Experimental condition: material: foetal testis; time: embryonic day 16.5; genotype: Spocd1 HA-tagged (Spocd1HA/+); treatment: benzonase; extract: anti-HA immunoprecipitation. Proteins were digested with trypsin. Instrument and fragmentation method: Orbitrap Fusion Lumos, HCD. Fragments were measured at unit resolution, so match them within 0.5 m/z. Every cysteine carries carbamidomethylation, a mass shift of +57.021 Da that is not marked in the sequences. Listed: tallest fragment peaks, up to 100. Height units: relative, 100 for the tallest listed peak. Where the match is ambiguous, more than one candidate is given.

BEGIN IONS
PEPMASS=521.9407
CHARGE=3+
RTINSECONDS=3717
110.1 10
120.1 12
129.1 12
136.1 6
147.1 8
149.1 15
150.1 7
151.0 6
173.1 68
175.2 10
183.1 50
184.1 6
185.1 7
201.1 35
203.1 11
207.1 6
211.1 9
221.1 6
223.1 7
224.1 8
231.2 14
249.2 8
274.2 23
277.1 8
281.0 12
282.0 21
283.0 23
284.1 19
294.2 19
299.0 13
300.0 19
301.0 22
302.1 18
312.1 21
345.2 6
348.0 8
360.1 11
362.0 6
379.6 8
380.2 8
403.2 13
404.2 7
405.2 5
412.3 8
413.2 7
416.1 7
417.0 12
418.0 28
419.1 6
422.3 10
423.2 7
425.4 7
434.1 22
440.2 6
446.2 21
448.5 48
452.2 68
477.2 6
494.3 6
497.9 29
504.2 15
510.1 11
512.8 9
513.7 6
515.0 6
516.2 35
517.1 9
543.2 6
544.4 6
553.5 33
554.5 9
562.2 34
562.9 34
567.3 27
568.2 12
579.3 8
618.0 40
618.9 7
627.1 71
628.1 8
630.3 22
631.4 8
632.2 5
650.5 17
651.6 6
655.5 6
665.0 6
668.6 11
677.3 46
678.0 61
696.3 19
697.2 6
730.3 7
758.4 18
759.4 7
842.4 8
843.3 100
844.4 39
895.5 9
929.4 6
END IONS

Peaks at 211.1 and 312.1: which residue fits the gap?
Between the peaks lies a gap of 101.0, matching threonine (T), for which the residue mass is 101.0.

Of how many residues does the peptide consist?
Length: 13 residues.

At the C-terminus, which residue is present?
R, arginine.

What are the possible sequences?
(-17.03)-QVTEEVHKNIEVR (0.99)

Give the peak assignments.
- 627.1: y10++
- 452.2: y11+++
- 183.1: a2
- 448.5: y7++
- 677.3: y11++
- 562.2: y9++
- 497.9: y8++
- 274.2: y2
- 630.3: y5
- 312.1: b3
- 758.4: y6
- 403.2: y3
- 175.2: y1
- 110.1: Imm-H
- 211.1: b2
- 895.5: y7
- 631.4: y5 M+1
- 759.4: y6 M+1

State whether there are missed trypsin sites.
1, after K8.